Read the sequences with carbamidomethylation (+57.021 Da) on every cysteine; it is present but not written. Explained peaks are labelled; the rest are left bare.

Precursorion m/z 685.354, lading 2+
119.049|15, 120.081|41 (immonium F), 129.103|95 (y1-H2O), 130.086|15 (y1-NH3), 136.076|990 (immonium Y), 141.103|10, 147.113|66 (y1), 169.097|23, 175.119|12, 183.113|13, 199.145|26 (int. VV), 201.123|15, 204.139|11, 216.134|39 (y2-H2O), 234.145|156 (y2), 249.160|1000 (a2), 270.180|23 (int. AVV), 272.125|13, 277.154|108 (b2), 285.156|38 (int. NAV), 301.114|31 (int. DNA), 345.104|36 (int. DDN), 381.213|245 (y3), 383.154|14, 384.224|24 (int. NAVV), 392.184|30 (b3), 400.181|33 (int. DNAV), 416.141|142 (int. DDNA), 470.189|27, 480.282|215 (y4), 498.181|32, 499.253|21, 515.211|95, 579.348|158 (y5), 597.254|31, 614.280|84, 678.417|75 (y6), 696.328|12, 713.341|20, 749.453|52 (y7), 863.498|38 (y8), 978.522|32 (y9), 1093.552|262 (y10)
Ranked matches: {"YIDDNAVVVFSK": 0.99}
Mods: none | Monoisotopic mass: 1368.6925 Da | Bond coverage: 10 of 11 | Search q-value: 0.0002 | Observed mass: 1368.693 Da

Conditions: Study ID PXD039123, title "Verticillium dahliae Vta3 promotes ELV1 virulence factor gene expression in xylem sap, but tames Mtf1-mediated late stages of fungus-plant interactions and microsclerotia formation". The sample derives from Verticillium dahliae JR2. Mycelium grown 5 days in potato dextrose medium; protein extraction, GFP-Trap agarose pull-down, chloroform-methanol extraction, trypsin digest with RapiGest, StageTip cleanup; nanoLC-MS/MS on Q Exactive HF (HCD), MaxQuant/Perseus label-free analysis. Recorded for this sample: strain: JR2; material: mycelium; medium: potato dextrose medium; time: 5 days growth; extract: GFP-Trap pull-down eluate. Digestion of the proteins employed trypsin. Measurements were performed with Q Exactive HF as the instrument. Peaks come from MaxQuant's processed lists, in which most multiply charged fragments are given as 1+.